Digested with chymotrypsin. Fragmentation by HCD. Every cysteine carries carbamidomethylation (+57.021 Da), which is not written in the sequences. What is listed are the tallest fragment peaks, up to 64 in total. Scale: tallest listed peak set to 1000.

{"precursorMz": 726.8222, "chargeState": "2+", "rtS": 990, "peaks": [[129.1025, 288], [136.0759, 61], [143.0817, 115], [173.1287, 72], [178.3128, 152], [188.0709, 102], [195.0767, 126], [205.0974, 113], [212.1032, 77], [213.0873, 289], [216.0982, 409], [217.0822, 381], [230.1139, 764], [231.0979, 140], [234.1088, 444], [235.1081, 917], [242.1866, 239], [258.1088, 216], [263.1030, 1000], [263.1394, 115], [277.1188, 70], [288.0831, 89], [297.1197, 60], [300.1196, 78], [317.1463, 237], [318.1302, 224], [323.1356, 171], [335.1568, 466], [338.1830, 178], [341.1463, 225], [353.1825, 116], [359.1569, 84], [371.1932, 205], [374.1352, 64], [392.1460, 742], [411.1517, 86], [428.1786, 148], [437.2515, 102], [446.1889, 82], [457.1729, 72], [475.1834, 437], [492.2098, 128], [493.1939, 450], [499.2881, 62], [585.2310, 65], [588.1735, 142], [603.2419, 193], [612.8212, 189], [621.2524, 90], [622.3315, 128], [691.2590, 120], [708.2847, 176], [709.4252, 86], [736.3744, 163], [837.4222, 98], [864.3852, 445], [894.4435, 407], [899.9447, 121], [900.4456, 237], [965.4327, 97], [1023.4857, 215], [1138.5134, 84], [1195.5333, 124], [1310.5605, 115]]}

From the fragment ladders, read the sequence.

The precursor ion at m/z 726.8222 carries charge 2+, so its neutral mass is 1451.630 Da.

y series, reading in from the C-terminus, initial value water plus a proton (19.018):
y2 338.1830: +319.1652 = possibly R + Y
y3 437.2515: +99.0685 = V
y5 622.3315: +185.0800 = possibly A + N, or G + Q
y6 736.3744: +114.0429 = N
y7 837.4222: +101.0478 = T
y8 894.4435: +57.0213 = G
y9 1023.4857: +129.0422 = E
y10 1138.5134: +115.0277 = D
y11 1195.5333: +57.0199 = G
y12 1310.5605: +115.0272 = D
Remaining mass between the last y ion and MH+: 142.08 = maybe A + A

b ions in order from the N-terminus, measured from a proton (1.007):
b2 143.0817: +142.0744 = maybe A + A
b3 258.1088: +115.0271 = D

So far the sequence reads [142.0744 Da]DGDEGTN[185.0800 Da]V[319.1652 Da], with masses in place of the unread parts.

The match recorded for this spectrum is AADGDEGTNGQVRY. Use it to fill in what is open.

AA accounts for the 142.0744 gap (calc. 142.074).
GQ accounts for the 185.0800 gap (calc. 185.080).
RY accounts for the 319.1652 gap (calc. 319.164).
The peptide's calculated mass is 1451.628 Da.

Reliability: 99%
What each peak is: 338.1830 (y2); 437.2515 (y3); 622.3315 (y5); 736.3744 (y6); 837.4222 (y7); 894.4435 (y8); 1023.4857 (y9); 1138.5134 (y10); 1195.5333 (y11); 1310.5605 (y12); 143.0817 (b2); 258.1088 (b3); 297.1197 (b4-H2O); 230.1139 (a3); 288.0831 (internal DGD); 136.0759 (Y immonium)